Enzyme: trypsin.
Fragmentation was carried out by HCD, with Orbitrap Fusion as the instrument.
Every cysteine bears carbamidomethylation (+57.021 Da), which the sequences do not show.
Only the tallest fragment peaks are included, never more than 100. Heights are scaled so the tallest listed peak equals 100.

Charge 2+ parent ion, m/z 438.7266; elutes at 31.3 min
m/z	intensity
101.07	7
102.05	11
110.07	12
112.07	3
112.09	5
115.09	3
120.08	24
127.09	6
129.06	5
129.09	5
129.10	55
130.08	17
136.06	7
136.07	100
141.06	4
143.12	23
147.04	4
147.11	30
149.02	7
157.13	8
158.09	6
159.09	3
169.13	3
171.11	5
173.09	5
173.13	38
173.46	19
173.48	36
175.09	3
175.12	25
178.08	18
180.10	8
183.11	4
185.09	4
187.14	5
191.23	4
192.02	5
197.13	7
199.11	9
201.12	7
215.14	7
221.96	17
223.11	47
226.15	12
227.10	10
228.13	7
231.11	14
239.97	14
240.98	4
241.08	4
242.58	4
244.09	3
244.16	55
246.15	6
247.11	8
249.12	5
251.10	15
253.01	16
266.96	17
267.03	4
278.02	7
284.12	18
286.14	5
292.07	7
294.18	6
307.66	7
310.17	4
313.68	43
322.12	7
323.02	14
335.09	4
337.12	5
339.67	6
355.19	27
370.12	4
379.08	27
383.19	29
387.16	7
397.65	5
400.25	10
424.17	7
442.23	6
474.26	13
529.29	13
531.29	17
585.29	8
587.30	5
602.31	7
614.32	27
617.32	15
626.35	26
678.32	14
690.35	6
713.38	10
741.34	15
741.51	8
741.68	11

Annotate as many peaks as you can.
147.11	y1 +K
244.16	y2 +P
400.25	y4 +GV
529.29	y5 +E
626.35	y6 +P
313.68	y6^2
713.38	y7 +S
251.10	b2 +YS
129.10	y1-18
130.08	y1-17
226.15	y2-18
223.11	a2
284.12	internal PEG
286.14	internal EGV
383.19	internal PEGV
102.05	immonium E
136.07	immonium Y

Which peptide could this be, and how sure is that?
YSPEGVPK 99%